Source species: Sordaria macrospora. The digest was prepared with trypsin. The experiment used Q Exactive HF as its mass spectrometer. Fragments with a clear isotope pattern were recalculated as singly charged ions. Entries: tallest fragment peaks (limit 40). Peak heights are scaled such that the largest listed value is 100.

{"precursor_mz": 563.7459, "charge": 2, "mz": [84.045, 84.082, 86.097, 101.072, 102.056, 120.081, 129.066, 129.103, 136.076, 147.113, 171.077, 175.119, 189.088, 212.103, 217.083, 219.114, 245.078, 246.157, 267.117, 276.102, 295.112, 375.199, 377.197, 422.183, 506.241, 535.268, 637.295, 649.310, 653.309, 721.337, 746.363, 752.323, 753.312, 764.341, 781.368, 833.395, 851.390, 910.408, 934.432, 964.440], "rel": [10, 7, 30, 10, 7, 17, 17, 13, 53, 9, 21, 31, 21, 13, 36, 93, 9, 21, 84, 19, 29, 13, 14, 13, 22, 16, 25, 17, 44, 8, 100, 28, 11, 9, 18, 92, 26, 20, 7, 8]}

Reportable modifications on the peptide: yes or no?
No reportable modification.

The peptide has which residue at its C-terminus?
Arginine [R].

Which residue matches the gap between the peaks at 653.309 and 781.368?
Observed difference: 128.059. Matching residue: glutamine (Q). Residue mass: 128.059.

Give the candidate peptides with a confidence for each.
* TDEQFEMAR (almost certain, 99%)

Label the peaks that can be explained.
84.045 [immonium E-H2O], 101.072 [immonium Q], 102.056 [immonium E], 120.081 [immonium F], 175.119 [y1], 189.088 [a2], 217.083 [b2], 246.157 [y2], 377.197 [y3], 506.241 [y4], 653.309 [y5], 764.341 [y6-NH3], 781.368 [y6], 910.408 [y7]

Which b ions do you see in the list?
b2.

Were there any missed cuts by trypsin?
No site was missed.

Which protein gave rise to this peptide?
Probable acetate kinase (SMACR_04303, A0A8S8ZY34), residues 443 to 451.

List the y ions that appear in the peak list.
y1, y2, y3, y4, y5, y6 and y7.